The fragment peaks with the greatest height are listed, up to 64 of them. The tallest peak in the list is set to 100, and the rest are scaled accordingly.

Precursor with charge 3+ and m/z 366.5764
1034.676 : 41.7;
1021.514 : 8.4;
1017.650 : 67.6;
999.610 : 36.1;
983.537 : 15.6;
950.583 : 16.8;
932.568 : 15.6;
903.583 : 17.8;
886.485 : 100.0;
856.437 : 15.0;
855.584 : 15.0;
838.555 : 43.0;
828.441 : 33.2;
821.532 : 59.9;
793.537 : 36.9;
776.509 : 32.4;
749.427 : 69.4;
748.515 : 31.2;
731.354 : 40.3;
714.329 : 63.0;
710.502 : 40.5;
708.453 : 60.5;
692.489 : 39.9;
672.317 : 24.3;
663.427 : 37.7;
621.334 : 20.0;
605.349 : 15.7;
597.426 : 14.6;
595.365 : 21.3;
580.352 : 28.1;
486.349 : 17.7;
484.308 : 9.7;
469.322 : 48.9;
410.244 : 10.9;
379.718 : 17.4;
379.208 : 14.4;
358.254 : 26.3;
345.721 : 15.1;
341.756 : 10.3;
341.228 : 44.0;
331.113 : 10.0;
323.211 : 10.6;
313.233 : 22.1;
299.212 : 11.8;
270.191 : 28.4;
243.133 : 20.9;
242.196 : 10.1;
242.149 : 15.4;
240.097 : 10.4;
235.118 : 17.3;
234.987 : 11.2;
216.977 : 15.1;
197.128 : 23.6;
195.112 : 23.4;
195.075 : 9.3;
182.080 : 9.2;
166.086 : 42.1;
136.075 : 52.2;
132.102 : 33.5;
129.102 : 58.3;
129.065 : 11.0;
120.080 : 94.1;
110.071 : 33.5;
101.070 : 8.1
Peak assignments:
ion	m/z
y1 +L	132.102
b2 +RL	270.191
b3 +A	341.228
b4 +K	469.322
b5++ +K	299.212
b6 +L	710.502
b7 +Q	838.555
y2-H2O	242.149
y2-NH3	243.133
b6-H2O	692.489
b7-NH3	821.532
a2	242.196
a3	313.233
Q immonium	101.070
What it could be: {"RLAKKLQQL": "near certain"}
Modified residues: none
Theoretical neutral mass: 1096.7081 Da
Explained intensity: 23%
Cleavages seen: 7 of 8
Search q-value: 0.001
Protein match: Nucleotidyltransferase MB21D2 (MB21D2, Q8IYB1)
Location: 453-461
Order taken from the database: R1-L2

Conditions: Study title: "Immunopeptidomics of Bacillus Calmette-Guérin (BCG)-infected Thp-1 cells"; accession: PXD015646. The study looks for mycobacterial peptides presented by HLA molecules on THP-1 macrophages infected with BCG, to find new tuberculosis vaccine antigens. HLA class I (W6/32) peptides were eluted from infected cells under several conditions (live or heat-killed BCG, with or without IFN-gamma plus anti-IL10, harvested at 1 or 7 days). Each sample was split into two HPLC fraction pools. Conditions of this sample: organism: Homo sapiens infected with Mycobacterium bovis BCG; strain: THP-1; material: macrophage-like cells (PMA-differentiated); treatment: infection with BCG-GFP; extract: HLA class I-bound peptides (W6/32 immunoprecipitation); fraction: pooled even HPLC fractions. Peptides analyzed as is, no protease digest. Recorded on Orbitrap Fusion Lumos.